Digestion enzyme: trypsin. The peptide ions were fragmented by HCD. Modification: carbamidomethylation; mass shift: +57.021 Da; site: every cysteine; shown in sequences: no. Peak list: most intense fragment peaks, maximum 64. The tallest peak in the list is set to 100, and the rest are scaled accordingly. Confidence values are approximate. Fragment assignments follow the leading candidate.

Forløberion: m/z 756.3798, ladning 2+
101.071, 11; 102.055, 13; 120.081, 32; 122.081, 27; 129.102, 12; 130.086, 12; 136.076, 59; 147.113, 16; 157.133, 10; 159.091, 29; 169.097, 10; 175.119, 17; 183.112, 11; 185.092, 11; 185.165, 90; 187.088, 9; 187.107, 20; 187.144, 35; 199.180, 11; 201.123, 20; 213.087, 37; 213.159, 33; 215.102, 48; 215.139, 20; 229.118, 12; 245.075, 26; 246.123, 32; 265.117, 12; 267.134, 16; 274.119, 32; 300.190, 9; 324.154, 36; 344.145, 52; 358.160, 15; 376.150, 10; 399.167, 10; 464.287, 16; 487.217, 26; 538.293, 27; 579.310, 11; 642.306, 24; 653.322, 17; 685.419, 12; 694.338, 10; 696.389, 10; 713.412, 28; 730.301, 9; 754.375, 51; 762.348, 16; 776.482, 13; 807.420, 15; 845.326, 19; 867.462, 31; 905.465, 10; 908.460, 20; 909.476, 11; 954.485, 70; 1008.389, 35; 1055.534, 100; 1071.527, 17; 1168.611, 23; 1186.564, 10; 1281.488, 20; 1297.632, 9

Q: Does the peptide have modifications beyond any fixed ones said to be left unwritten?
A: No, there is none to report.

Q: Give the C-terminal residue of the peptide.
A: Residue: arginine (R).

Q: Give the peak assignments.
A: 175.119 -> y1 +R; 538.293 -> y4 +YVT; 653.322 -> y5 +D; 754.375 -> y6 +T; 867.462 -> y7 +L; 954.485 -> y8 +S; 1055.534 -> y9 +T; 1168.611 -> y10 +L; 215.102 -> b2 +VD; 344.145 -> b3 +E; 187.107 -> a2; 358.160 -> DEL internal; 102.055 -> E immonium; 136.076 -> Y immonium

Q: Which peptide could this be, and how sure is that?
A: VDELTSLTDYVTR
How sure: 0.99
Not ruled out: none close

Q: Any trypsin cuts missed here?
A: There are none.

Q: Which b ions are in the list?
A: b2 and b3.